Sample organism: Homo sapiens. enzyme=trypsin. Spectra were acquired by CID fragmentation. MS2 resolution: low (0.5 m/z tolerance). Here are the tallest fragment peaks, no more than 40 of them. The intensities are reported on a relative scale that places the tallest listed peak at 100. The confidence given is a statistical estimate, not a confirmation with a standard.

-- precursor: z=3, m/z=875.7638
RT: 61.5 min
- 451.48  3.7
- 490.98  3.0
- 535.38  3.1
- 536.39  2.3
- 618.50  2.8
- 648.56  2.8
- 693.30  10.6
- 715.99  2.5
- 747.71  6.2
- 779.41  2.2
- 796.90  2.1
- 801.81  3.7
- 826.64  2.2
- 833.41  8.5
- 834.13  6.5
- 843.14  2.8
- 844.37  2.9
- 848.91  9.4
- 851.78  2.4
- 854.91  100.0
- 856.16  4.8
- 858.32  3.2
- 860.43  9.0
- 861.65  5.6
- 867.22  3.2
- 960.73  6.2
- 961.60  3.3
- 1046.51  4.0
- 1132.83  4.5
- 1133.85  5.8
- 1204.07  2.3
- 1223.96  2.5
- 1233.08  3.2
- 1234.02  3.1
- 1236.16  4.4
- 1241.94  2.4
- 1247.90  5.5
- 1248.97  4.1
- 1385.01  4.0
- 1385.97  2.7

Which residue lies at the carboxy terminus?
It is arginine (R).

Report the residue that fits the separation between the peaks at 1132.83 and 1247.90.
The observed gap, 115.07, agrees with the residue mass of aspartate (D), 115.03.

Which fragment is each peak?
535.38	y4
648.56	y5 +I
960.73	y8 +VNV
1132.83	y10 +GD
1247.90	y11 +D
1385.01	y12 +H
693.30	y12^2
1241.94	b9
833.41	b13^2
961.60	y8 isotope
1248.97	y11 isotope
1385.97	y12 isotope

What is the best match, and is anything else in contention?
(tmtpro)-AC(cam)M(ox)LTTATAHDGDVNVISWSR
How sure: 99%

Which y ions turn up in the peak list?
y4, y5, y8, y10, y11 and y12.

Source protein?
Glutamate-rich WD repeat-containing protein 1 (GRWD1, Q9BQ67), residues 298 to 318.

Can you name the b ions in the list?
b9 and b13.